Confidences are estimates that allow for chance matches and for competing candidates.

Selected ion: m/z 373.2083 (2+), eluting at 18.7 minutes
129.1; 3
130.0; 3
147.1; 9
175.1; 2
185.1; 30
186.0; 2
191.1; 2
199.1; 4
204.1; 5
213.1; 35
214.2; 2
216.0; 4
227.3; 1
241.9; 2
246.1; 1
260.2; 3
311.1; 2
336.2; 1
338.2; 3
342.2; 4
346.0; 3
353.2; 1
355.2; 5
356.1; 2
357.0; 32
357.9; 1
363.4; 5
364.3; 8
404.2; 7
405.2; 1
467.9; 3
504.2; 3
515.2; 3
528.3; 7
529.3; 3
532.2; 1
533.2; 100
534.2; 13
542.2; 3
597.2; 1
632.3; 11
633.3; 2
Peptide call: IVEAEGK
Reliability: near certain
Other possibilities: -
Modifications: none
Elemental formula: C32H56N8O12
Theoretical neutral mass: 744.4018 Da
Mass error: +0.4 ppm
Intensity explained: 71%
Bonds covered: 5 of 6
Source protein: Isocitrate dehydrogenase [NADP] (HNR31_000536, A0A7V9Z4B3)
Location: 257-263
Species: Thermaerobacillus caldiproteolyticus
Observed mass: 744.402 Da
Fragment assignments: y1-18 at 129.1, y1-17 at 130.0, y1 at 147.1, a2 at 185.1, y2 at 204.1, b2 at 213.1, b3 at 342.2, p-18^2+ at 364.3, y4 at 404.2, y4 13C at 405.2, y5-18 at 515.2, y5 at 533.2, y5 13C at 534.2, b5 at 542.2, y6 at 632.3, y6 13C at 633.3

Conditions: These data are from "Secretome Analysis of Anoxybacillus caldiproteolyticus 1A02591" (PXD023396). The sample originates from Thermaerobacillus caldiproteolyticus. Digestion enzyme: trypsin. Instrument: LTQ Orbitrap Elite; fragmentation: CID. Low-resolution MS/MS; allow 0.5 m/z on fragment masses.